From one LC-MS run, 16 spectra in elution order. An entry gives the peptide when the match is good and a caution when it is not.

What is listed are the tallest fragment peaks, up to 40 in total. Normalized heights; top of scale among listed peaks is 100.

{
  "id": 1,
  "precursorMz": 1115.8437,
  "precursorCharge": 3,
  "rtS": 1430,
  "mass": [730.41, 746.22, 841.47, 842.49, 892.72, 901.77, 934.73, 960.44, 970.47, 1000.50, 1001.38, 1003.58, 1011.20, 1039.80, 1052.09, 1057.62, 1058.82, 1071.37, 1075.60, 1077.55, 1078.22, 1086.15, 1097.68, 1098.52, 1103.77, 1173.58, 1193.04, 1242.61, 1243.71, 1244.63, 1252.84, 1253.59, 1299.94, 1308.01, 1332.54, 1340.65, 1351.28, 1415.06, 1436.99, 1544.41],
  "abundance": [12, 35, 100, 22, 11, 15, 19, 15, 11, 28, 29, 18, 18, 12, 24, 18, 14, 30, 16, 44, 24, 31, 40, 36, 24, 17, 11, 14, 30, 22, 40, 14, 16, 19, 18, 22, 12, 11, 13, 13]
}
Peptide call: VSEEAESQQWDTSKGDQ(deam)VSQNGLPAEQGSPR (30%); or VSEEAESQQ(deam)WDTSKGDQVSQNGLPAEQGSPR (25%); or VSEEAESQQWDTSKGDQVSQNGLPAEQGSPR at M+1 (15%); or VSEEAESQ(deam)QWDTSKGDQVSQNGLPAEQGSPR (10%)
Fragment ions (first sequence): 841.47 = y8; 960.44 = a9; 970.47 = b9-18; 1003.58 = b18^2+; 1243.71 = y23^2+; 1252.84 = b23^2+; 1308.01 = y24^2+; 1340.65 = y13; 1351.28 = y25^2+

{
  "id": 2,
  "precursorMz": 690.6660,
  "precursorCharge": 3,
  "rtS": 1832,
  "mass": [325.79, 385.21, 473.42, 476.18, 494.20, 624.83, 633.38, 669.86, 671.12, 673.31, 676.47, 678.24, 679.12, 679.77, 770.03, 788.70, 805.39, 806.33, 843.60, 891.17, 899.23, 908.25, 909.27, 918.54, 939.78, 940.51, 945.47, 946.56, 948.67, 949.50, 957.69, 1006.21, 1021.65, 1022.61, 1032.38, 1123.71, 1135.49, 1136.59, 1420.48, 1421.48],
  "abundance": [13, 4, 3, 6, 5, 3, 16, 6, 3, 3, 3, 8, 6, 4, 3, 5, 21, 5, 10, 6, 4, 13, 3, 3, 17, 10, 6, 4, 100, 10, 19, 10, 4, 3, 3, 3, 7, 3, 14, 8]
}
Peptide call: RVEFSGECLNLGDRGFDR (99%)
PTMs: none
Calculated monoisotopic mass: 2068.9749 Da
Stretches of unproven order: V2-E3, S5-G6, C8-L9, L11-D13, G15-D17
Fragment ions: 325.79 = y5^2+; 385.21 = b3; 476.18 = y4-18; 494.20 = y4; 633.38 = y11^2+ or y5-17; 676.47 = b6; 770.03 = y14^2+; 788.70 = b14^2+; 805.39 = b7; 806.33 = b7 13C; 843.60 = y15^2+; 908.25 = b8 or y16^2+; 918.54 = y8-17; 939.78 = b17-18^2+ or b17-17^2+; 948.67 = b17^2+; 957.69 = y17^2+; 1021.65 = b9; 1022.61 = b9 13C; 1135.49 = b10; 1136.59 = b10 13C; 1420.48 = b13; 1421.48 = b13 13C

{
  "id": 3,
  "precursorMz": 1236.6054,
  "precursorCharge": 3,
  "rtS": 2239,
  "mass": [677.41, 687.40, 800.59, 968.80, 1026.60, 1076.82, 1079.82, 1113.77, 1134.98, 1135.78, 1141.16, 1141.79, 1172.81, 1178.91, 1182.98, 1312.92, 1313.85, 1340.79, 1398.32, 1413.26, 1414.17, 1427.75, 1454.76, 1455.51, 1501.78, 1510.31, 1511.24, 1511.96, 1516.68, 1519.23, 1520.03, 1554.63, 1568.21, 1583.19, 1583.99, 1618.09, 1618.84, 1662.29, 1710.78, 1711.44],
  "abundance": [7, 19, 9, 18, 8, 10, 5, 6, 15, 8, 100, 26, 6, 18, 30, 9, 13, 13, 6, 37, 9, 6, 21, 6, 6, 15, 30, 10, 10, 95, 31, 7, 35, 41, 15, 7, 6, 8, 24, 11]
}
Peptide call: SSLPSAGAPDAEFNPNTDHTRDNAQ(deam)SLILPQLSSR (55%); or SSLPSAGAPDAEFNPNTDHTRDN(deam)AQSLILPQLSSR (35%); or SSLPSAGAPDAEFNPN(deam)TDHTRDNAQSLILPQLSSR (5%)
Localization is not certain.
Fragment ions (first sequence): 687.40 = y6; 800.59 = y7; 1079.82 = y30^3+; 1113.77 = y10; 1141.16 = b22^2+ or y32^3+; 1178.91 = y33^3+ or b34^3+; 1182.98 = y21^2+; 1313.85 = y12; 1398.32 = b27^2+; 1413.26 = y25^2+; 1427.75 = y13; 1454.76 = b28^2+; 1510.31 = y27-18^2+; 1511.24 = b29^2+; 1519.23 = y27^2+; 1583.19 = y29^2+; 1618.84 = y30^2+; 1662.29 = y31^2+; 1710.78 = y32^2+

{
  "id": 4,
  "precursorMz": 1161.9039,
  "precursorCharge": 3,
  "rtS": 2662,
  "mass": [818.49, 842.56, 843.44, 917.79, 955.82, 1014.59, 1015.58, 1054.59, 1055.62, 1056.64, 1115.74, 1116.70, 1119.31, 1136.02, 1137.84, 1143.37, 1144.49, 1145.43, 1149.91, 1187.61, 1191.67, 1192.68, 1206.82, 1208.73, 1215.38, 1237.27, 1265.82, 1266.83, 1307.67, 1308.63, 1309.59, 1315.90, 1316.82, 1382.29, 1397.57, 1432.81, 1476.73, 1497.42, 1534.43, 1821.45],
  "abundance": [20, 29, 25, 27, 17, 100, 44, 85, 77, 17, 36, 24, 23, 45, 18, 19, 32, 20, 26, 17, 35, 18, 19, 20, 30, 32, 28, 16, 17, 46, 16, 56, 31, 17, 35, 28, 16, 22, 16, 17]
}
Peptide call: ESC(cam)LEAYTGIVQGLKGDQEN(deam)VHPDVMLVQPR (35%); or ESC(cam)LEAYTGIVQGLKGDQ(deam)ENVHPDVMLVQPR (20%); or ESC(cam)LEAYTGIVQGLKGDQENVHPDVMLVQ(deam)PR (10%); or ESC(cam)LEAYTGIVQ(deam)GLKGDQENVHPDVMLVQPR (10%)
Localization is not certain.
Fragment ions (first sequence): 842.56 = y7; 917.79 = y16^2+; 1054.59 = y9; 1119.31 = y30^3+; 1191.67 = y10; 1192.68 = y10 13C; 1206.82 = b22-18^2+; 1215.38 = b22^2+; 1237.27 = y22^2+; 1265.82 = y23^2+; 1397.57 = y25^2+

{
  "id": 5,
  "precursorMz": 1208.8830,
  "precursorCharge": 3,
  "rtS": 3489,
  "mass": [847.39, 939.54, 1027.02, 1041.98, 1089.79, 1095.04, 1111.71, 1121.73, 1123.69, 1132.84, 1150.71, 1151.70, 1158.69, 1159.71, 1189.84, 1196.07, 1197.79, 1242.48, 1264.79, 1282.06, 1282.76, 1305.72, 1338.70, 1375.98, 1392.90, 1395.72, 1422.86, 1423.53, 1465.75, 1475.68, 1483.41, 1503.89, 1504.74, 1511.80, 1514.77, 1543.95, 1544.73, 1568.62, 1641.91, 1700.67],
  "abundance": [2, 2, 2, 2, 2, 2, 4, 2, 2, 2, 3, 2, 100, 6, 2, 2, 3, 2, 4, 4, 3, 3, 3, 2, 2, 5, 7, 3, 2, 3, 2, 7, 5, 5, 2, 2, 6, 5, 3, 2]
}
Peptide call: IDIFEGC(cam)NFTGQC(cam)LEFVEDC(cam)PFLQ(deam)SRGWAK (60%); or IDIFEGC(cam)NFTGQ(deam)C(cam)LEFVEDC(cam)PFLQSRGWAK (5%)
Localization is not certain.
Fragment ions (first sequence): 1041.98 = y17^2+; 1338.70 = y22^2+; 1395.72 = y23^2+; 1465.75 = y12; 1475.68 = y24^2+; 1568.62 = y26^2+

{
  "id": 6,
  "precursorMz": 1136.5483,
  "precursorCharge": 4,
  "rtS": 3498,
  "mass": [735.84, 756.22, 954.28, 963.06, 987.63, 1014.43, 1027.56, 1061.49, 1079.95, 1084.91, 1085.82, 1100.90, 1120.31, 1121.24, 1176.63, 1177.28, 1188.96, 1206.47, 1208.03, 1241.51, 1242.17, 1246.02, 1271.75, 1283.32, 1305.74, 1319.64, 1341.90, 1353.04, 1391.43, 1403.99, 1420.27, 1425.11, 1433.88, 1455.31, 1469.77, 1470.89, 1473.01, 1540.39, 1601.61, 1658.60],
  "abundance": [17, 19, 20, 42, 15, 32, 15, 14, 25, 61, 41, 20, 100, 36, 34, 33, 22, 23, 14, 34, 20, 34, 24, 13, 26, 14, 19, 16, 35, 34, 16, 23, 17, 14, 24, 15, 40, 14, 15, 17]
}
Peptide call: VIDFHYPNELLQEYNWELADQ(deam)PQNLEEILTHC(cam)QTTLK (20%); or VIDFHYPNELLQEYNWELADQPQN(deam)LEEILTHC(cam)QTTLK (10%); or VIDFHYPNELLQEYNWELADQPQNLEEILTHC(cam)Q(deam)TTLK (10%); or VIDFHYPNELLQEYN(deam)WELADQPQNLEEILTHC(cam)QTTLK (10%)
Localization is not certain.
Fragment ions (first sequence): 735.84 = b12^2+; 963.06 = y16^2+; 1084.91 = y18^2+; 1177.28 = y20^2+; 1241.51 = y21^2+; 1246.02 = b20^2+; 1341.90 = b11; 1469.77 = b12; 1470.89 = b12 13C; 1473.01 = y12; 1658.60 = y27^2+

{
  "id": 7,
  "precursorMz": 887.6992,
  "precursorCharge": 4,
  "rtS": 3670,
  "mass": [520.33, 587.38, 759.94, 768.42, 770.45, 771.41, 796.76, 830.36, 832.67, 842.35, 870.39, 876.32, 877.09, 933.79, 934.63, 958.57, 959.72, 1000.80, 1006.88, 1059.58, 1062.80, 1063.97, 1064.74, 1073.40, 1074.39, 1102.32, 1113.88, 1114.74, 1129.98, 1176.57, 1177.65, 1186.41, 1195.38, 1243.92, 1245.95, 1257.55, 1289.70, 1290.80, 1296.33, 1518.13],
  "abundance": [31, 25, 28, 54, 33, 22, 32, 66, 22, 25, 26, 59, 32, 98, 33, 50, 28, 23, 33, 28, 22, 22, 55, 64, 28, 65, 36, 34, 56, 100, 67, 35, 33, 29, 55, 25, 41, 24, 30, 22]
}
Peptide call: RPWFAGDKVTYVDFLAYDILDQYHIFEPK at M+1 (75%)
Fragment ions: 520.33 = y4; 587.38 = b4; 768.42 = b13^2+; 770.45 = y6; 830.36 = b7; 842.35 = b14^2+; 876.32 = y14^2+; 958.57 = b8; 959.72 = b8 13C; 1006.88 = y16^2+; 1073.40 = b18^2+; 1102.32 = b27^3+; 1113.88 = y18^2+; 1129.98 = b19^2+; 1176.57 = y9; 1177.65 = y9 13C; 1186.41 = b20^2+; 1195.38 = y19^2+; 1243.92 = b21^2+; 1245.95 = y20^2+; 1289.70 = y10; 1290.80 = y10 13C

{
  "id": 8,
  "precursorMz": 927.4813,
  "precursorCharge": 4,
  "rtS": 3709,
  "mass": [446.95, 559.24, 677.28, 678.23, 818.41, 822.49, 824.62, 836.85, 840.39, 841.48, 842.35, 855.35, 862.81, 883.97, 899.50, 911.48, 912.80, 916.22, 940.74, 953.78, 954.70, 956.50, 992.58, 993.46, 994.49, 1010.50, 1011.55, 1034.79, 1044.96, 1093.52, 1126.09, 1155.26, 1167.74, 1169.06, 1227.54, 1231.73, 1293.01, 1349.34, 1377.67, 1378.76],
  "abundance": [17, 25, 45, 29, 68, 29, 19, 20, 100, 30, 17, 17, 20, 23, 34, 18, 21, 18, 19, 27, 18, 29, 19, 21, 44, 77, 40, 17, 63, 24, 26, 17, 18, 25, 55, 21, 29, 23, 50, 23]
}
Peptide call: VKTSTVDLPIESQLLWQLDR(cit)EMLGLYTENEGK (50%); or VKTSTVDLPIESQLLWQLDREMLGLYTENEGK at M+1 (25%); or VKTSTVDLPIESQLLWQ(deam)LDREMLGLYTENEGK (10%)
Fragment ions (first sequence): 559.24 = y5-17; 677.28 = y6; 818.41 = b21^3+; 822.49 = y7-18; 840.39 = y7; 841.48 = y7 13C; 992.58 = y9-18; 993.46 = y9-17; 1010.50 = y9; 1011.55 = y9 13C; 1044.96 = b27^3+; 1155.26 = y19^2+; 1227.54 = b21^2+; 1293.01 = b22^2+; 1349.34 = b23^2+; 1377.67 = b24^2+

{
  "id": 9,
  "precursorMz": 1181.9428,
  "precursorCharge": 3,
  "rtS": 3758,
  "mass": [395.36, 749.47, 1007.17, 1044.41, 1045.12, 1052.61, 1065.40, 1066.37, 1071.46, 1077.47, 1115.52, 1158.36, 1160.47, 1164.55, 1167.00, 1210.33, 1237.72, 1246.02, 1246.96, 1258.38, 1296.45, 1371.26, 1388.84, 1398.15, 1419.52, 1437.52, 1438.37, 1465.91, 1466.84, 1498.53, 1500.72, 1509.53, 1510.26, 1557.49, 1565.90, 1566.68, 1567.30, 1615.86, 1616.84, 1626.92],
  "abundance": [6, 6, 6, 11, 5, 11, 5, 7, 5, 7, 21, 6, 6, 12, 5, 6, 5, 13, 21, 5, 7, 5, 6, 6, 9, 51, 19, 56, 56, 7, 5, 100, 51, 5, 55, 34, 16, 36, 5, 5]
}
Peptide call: SLIVLSGPWVAFEQSAFRGEMFVLEKGEYPR at M+1 (90%)
PTMs: none
Calculated monoisotopic mass: 3541.8068 Da
Stretches of unproven order: S1-I3, P8-V10, A11-M21, F22-R31
Fragment ions: 395.36 = b4-18; 1044.41 = y27^3+; 1052.61 = b10; 1077.47 = y28^3+; 1237.72 = y10; 1246.02 = y21^2+; 1437.52 = y24^2+; 1465.91 = y25^2+; 1509.53 = y26^2+; 1565.90 = y27^2+

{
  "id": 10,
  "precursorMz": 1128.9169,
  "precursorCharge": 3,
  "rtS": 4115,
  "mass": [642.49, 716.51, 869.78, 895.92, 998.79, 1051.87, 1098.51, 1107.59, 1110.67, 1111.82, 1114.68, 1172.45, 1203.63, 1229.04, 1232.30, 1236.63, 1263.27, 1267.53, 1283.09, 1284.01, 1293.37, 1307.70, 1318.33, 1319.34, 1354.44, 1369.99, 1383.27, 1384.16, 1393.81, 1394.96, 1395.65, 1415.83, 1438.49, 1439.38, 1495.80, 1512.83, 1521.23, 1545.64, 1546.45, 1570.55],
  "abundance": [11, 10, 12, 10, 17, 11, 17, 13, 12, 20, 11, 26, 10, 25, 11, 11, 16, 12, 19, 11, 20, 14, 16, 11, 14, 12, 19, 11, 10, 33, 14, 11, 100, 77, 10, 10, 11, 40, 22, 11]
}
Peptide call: YMTISGFQ(deam)IEETIDRETSGNLENLLLAVVK (40%); or YMTISGFQIEETIDRETSGNLENLLLAVVK at M+1 (35%); or YMTISGFQIEETIDRETSGN(deam)LENLLLAVVK (10%)
Fragment ions (first sequence): 869.78 = y8; 998.79 = y9; 1111.82 = y10; 1172.45 = y21^2+; 1229.04 = y22^2+; 1293.37 = y23^2+; 1369.99 = y13; 1394.96 = y25^2+; 1438.49 = y26^2+; 1521.23 = b27^2+; 1545.64 = y28^2+; 1570.55 = b28^2+

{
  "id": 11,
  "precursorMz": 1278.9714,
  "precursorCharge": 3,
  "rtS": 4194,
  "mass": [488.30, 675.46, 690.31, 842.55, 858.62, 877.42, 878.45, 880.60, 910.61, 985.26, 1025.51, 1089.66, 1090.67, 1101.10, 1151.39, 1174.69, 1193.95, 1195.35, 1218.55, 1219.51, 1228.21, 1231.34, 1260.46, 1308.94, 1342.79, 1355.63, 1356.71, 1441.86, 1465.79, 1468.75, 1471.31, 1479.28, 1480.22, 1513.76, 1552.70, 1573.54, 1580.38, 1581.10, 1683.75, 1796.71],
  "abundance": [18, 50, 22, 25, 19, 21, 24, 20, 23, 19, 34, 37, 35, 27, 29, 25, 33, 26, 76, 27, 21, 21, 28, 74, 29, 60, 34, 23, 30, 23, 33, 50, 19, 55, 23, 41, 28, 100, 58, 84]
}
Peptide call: NAQAPAHPSAHLEEDTVVAVLNTIHEIVSDSLDNAR at M+1 (90%)
PTMs: none
Calculated monoisotopic mass: 3832.8980 Da
Stretches of unproven order: N1-H7, P8-L12, E13-V20, N22-T23, I27-V28, S29-D30, S31-R36
Fragment ions: 675.46 = y6; 690.31 = b7; 842.55 = y15^2+; 877.42 = y8; 880.60 = y24^3+; 1089.66 = y10; 1174.69 = b23-18^2+ or y33^3+; 1195.35 = b12; 1218.55 = y11; 1219.51 = y11 13C; 1231.34 = b24-18^2+; 1308.94 = b25^2+; 1355.63 = y12; 1356.71 = y12 13C; 1468.75 = y13; 1479.28 = b28^2+; 1513.76 = b29-18^2+; 1552.70 = y14-17; 1580.38 = b30^2+; 1683.75 = y15; 1796.71 = y16

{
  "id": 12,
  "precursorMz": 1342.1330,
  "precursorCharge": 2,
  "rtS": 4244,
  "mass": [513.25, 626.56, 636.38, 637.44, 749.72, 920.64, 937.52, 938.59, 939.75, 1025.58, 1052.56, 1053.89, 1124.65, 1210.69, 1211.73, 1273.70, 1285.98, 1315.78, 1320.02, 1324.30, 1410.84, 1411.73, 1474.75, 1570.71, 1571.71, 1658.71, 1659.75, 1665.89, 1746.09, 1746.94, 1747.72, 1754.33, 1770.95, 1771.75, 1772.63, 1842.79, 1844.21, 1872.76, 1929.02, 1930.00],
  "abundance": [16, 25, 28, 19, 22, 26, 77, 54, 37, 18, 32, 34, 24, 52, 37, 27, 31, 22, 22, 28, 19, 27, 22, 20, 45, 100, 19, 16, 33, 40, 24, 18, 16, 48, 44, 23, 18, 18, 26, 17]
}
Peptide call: unknown

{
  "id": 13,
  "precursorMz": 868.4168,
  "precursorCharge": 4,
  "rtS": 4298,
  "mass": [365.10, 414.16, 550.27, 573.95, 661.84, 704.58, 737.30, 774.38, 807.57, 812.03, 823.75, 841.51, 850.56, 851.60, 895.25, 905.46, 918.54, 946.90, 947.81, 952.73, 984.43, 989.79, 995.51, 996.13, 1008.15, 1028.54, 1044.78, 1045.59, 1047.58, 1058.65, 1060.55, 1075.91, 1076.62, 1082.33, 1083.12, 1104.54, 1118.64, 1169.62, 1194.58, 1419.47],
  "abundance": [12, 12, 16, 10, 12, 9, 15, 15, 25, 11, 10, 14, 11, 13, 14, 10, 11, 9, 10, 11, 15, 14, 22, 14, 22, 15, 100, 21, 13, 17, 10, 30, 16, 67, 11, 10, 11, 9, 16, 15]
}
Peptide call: IIIFEQENFQGHSHELSGPC(cam)PNLKETGMEK at M+1 (50%); or IIIFEQEN(deam)FQGHSHELSGPC(cam)PNLKETGMEK (15%); or IIIFEQ(deam)ENFQGHSHELSGPC(cam)PNLKETGMEK (15%); or IIIFEQENFQ(deam)GHSHELSGPC(cam)PNLKETGMEK (5%)
Fragment ions (first sequence): 573.95 = y10^2+; 774.38 = y14^2+; 895.25 = y16^2+; 905.46 = b15^2+; 918.54 = y8-17; 995.51 = y26^3+; 1075.91 = y19^2+; 1082.33 = b19^2+ or y28^3+; 1104.54 = y20^2+

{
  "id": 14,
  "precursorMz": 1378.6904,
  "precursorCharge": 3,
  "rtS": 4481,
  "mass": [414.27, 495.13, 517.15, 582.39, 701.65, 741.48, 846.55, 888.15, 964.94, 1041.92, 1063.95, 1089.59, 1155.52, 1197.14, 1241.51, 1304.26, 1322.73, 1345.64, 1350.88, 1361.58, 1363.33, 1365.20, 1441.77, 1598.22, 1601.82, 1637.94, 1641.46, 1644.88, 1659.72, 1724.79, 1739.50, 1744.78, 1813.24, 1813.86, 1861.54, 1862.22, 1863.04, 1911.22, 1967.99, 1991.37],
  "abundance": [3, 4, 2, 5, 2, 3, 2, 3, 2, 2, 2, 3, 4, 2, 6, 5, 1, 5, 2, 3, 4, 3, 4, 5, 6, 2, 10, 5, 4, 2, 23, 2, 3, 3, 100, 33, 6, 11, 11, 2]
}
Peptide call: AQNVPFPVSTLVEFVIAATDC(cam)TGQEVTDPAKC(cam)N(deam)LLAEK (30%); or AQNVPFPVSTLVEFVIAATDC(cam)TGQ(deam)EVTDPAKC(cam)NLLAEK (15%)
Localization is not certain.
Fragment ions (first sequence): 1197.14 = y22^2+; 1598.22 = y29^2+; 1641.46 = y30^2+; 1739.50 = y32^2+; 1861.54 = y34^2+; 1911.22 = y35^2+; 1967.99 = y36^2+

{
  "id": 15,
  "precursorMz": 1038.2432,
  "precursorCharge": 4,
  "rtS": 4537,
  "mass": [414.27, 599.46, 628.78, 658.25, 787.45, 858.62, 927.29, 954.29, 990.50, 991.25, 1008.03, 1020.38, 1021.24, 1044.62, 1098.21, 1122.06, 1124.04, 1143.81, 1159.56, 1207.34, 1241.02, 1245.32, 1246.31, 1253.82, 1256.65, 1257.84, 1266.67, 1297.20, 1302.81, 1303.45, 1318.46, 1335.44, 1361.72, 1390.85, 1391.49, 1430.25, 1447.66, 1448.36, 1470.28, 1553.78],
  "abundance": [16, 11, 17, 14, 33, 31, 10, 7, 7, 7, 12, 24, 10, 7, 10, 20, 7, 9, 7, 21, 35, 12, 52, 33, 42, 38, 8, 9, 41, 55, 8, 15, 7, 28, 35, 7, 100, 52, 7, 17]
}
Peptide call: NEWTSYYEEVAHVLEELDTTIKELPDWAEDEPVAK at M+1 (65%); or N(deam)EWTSYYEEVAHVLEELDTTIKELPDWAEDEPVAK (15%)
The 1 Da shift has two readings: isotope or deamidation.
Fragment ions (first sequence): 414.27 = y4; 628.78 = y11^2+; 658.25 = y6; 787.45 = y7; 858.62 = y8; 990.50 = b16^2+; 1044.62 = y9; 1098.21 = b27^3+; 1124.04 = y29^3+; 1159.56 = y10; 1207.34 = y31^3+; 1241.02 = y32^3+; 1246.31 = b31^3+; 1256.65 = y11; 1257.84 = y11 13C; 1302.81 = y33^3+; 1335.44 = b34^3+; 1390.85 = b23^2+; 1447.66 = b24^2+

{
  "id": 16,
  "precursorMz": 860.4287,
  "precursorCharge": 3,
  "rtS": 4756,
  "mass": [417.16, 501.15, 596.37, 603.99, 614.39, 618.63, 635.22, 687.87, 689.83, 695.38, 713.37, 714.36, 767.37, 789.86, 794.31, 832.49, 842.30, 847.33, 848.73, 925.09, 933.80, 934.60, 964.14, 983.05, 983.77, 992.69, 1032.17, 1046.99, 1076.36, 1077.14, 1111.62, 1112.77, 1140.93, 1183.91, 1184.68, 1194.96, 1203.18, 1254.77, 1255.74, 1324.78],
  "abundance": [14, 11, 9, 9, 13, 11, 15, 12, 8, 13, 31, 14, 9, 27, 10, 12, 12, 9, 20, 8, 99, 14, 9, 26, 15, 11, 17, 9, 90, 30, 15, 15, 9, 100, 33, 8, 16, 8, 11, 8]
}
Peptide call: no confident match

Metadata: Sample species: Rattus norvegicus. Retina proteins trypsin-digested, C18 cleanup; nanoLC (bioZen Peptide XB-C18, 15 cm, 100 min gradient) on LTQ Orbitrap Velos Pro, data-dependent acquisition, Orbitrap MS1 at 60,000, ion-trap CID MS/MS; label-free spectral counting. Digestion enzyme: trypsin. The mass spectrometer was LTQ Orbitrap Velos. Fragment tolerance: 0.5 m/z.